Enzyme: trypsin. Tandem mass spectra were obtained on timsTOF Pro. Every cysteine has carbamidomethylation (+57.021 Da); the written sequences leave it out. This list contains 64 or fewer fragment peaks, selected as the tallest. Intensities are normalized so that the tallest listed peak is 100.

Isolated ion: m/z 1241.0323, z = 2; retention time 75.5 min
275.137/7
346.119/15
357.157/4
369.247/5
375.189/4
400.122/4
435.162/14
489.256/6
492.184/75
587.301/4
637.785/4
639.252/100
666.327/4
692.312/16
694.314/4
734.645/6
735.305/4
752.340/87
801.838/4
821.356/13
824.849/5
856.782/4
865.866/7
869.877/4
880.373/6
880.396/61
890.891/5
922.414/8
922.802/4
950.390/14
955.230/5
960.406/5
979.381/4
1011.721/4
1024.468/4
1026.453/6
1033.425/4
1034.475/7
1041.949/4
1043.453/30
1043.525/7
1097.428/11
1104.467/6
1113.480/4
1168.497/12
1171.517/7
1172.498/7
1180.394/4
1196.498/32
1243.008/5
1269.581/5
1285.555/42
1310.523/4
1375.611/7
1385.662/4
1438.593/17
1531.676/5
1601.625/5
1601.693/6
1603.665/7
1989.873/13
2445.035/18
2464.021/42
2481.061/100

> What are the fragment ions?
y2 (275.137), int(GCQ) (346.119), b3-H2O (357.157), y3 (435.162), y4 (492.184), y5 (639.252), b6 (692.312), y6-NH3 (735.305), y6 (752.340), b7 (821.356), y7 (880.396), b8 (950.390), y8-NH3 (1026.453), b9-CH4SO (1033.425), y8 (1043.453), b9 (1097.428), a10 (1168.497), y9 (1171.517), b10 (1196.498), y10 (1285.555), b11 (1310.523), b12 (1438.593), y12 (1531.676), b13 (1601.693), b16 (1989.873), precursor (2481.061)

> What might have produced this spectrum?
ITCLGM(ox)EEM(ox)VNQYQLFGCQQ (99%)

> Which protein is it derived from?
Uncharacterized protein (LOC116042790, A0A8C9WZR1, Sander lucioperca), residues 1632 to 1651; it is shared, with other genes numbering 2.

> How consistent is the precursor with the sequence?
The calculated m/z is 1241.0313, so the error is +0.8 ppm.